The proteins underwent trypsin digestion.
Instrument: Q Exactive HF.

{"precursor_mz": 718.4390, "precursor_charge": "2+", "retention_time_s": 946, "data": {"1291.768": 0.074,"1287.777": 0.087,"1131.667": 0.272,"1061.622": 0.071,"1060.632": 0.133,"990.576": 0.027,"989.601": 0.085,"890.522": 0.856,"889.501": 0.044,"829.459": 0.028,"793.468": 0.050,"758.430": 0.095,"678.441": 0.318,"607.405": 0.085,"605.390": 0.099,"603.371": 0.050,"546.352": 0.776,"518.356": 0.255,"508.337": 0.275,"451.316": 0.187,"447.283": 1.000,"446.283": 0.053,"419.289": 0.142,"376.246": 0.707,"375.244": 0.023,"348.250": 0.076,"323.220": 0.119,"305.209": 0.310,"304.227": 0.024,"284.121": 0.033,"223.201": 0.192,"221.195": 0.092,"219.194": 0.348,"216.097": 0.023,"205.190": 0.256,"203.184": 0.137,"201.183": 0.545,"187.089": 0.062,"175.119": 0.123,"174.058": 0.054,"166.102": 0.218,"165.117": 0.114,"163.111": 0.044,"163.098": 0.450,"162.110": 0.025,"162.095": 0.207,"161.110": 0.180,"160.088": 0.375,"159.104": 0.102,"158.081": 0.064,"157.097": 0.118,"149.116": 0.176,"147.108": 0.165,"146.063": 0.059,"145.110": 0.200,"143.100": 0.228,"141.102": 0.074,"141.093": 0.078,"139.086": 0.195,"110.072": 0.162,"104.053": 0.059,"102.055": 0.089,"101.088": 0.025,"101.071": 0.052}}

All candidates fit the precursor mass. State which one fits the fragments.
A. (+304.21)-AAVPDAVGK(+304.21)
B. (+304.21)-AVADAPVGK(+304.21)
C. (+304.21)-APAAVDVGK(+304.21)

Answer A: (+304.21)-AAVPDAVGK(+304.21). Looking at matched b and y ions, we get 12 for A, 8 for B and 6 for C.

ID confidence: 99%
Marked peaks:
447.283  b2
890.522  y6
546.352  b3
376.246  b1
678.441  y4
305.209  whole tag
508.337  y2
518.356  a3
451.316  y1
419.289  a2
1060.632  y8
157.097  VG internal
758.430  b5
607.405  y3
348.250  a1
793.468  y5
284.121  PDA internal
829.459  b6